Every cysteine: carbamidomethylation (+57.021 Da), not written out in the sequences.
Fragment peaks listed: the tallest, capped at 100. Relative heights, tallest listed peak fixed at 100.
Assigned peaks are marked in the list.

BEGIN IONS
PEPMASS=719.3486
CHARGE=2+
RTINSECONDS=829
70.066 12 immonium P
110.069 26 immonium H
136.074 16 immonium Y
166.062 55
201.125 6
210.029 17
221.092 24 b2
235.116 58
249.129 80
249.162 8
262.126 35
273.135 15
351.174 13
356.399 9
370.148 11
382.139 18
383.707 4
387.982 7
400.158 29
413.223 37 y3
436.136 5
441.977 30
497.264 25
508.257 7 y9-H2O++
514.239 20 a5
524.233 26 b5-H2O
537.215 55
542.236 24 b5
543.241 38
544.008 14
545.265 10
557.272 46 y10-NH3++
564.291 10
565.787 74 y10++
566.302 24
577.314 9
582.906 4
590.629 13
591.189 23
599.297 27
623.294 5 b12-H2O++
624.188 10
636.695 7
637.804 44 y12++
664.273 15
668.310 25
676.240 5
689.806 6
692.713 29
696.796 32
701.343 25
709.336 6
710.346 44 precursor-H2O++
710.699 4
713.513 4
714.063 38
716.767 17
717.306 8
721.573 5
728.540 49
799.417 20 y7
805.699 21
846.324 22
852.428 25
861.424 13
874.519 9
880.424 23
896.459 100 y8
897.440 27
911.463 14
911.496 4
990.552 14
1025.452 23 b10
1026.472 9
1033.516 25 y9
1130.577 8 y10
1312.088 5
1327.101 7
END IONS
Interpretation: YGSPHPAVTDHTR
Confidence in the match: almost certain, 99%
Mods: none
Mass error: +2.1 ppm
Share of listed intensity explained: 34%
Backbone bonds with an ion: 7 of 12
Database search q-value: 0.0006
Source protein: mitochondrial processing peptidase (L484_021009, W9QID6)
Protein positions: 81-93

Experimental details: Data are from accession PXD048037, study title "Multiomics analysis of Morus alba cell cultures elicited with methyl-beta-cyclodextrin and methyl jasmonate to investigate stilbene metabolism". The sample analysed here came from Morus alba. Experimental condition: material: suspension culture cells; extract: total protein, phenol extraction, tryptic digest. The proteins were cleaved with trypsin. Data were collected with CID fragmentation on 6550 iFunnel Q-TOF LC/MS.